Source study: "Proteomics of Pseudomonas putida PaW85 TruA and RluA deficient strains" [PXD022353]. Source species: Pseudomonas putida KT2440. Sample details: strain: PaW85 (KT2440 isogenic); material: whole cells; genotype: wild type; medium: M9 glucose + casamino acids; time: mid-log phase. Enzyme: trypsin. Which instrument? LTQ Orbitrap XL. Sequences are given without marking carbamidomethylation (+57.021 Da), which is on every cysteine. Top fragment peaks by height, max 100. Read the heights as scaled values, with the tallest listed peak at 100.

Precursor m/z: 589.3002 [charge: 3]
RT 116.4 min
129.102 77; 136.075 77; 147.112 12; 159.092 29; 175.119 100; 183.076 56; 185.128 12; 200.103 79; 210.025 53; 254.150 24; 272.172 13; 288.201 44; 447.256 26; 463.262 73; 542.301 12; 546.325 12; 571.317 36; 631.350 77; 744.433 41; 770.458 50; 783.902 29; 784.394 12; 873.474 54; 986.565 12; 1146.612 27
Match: AQTTFACIELSSGKPR
Probability correct: 0.99
Molecular formula: C75H124N22O25S
Mass error: -2.3 ppm
Share of listed intensity explained: 47%
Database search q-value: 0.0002
Protein: Acyl-CoA thioesterase (PP_1980, Q88LF3)
Position in protein: 112-127
Species: Pseudomonas putida
Ion assignments: 175.12 y1, 183.08 b2-NH3, 200.10 b2, 272.17 y2, 631.35 y6, 744.43 y7, 783.90 y14^2, 873.47 y8, 986.57 y9, 1146.61 y10